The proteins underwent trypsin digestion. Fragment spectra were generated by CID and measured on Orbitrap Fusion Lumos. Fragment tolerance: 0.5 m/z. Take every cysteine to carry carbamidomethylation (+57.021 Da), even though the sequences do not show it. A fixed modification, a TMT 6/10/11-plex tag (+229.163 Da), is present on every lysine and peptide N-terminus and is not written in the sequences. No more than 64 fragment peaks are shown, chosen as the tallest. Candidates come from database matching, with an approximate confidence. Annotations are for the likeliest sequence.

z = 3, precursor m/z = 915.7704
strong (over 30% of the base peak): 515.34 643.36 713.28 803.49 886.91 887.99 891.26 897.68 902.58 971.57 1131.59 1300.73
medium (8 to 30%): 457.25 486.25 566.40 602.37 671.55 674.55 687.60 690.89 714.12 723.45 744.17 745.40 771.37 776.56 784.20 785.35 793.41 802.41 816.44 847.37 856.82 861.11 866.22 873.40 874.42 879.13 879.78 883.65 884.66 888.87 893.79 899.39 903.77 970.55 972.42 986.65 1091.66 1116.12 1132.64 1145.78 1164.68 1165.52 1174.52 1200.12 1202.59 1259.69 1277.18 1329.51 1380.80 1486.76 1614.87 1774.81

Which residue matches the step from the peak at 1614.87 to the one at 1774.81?
The gap is 159.94, which matches cysteine (C) with carbamidomethylation, residue mass 160.03.

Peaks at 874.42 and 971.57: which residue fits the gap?
That is a gap of 97.15, so it matches proline (P) (residue mass 97.05).

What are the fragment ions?
y5 515.34
y6 643.36
y8 874.42
y9 971.57
y9^2 486.25
y10 1131.59
y10^2 566.40
y11 1259.69
y12^2 723.45
y14^2 816.44
y20^2 1174.52
b4 674.55
b6 902.58
b10 1300.73
b11 1486.76
b11^2 744.17
b12 1614.87
b13 1774.81
b13^2 887.99
b17^2 1116.12
b18^2 1164.68
b19^2 1200.12
b13-H2O^2 879.13
b21-H2O^2 1277.18
b5 or y7 803.49
b6 13C 903.77
y9 13C 972.42
y10 13C 1132.64

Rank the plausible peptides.
PALYEVPDGEWQCPACQPATAR
Match confidence: almost certain, 99%

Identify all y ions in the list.
y5, y6, y8, y9, y10, y11, y12, y14 and y20.

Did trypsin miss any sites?
No, none.